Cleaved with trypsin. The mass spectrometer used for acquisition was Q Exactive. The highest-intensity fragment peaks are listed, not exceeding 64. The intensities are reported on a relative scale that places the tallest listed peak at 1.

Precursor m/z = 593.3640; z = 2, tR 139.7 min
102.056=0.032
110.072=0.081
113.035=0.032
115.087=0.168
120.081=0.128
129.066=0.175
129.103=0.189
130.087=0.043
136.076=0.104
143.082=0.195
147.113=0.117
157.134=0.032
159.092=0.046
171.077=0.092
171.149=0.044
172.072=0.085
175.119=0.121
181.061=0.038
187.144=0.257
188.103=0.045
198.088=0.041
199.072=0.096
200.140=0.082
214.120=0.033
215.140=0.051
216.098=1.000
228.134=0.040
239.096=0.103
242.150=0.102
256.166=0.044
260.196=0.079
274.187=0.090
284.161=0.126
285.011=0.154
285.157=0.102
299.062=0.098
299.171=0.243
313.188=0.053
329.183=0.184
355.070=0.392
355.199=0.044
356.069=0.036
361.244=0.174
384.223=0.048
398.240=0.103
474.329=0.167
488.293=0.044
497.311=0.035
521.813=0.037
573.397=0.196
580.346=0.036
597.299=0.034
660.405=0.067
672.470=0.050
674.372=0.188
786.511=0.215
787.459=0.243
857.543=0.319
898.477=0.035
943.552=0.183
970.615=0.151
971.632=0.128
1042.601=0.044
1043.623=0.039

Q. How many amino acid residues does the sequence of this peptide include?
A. Number of residues: 11.

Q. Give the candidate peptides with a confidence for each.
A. TNLANVVLTLK (99%)

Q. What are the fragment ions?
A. 129.10 y1-H2O | 130.09 y1-NH3 | 147.11 y1 | 188.10 a2 | 198.09 b2-H2O | 199.07 b2-NH3 | 216.10 b2 | 260.20 y2 | 285.16 internal ANV | 299.17 internal NLA | 313.19 internal NVV | 329.18 b3 | 361.24 y3 | 384.22 internal ANVV | 398.24 internal LANV | 474.33 y4 | 573.40 y5 | 672.47 y6 | 786.51 y7 | 857.54 y8 | 970.62 y9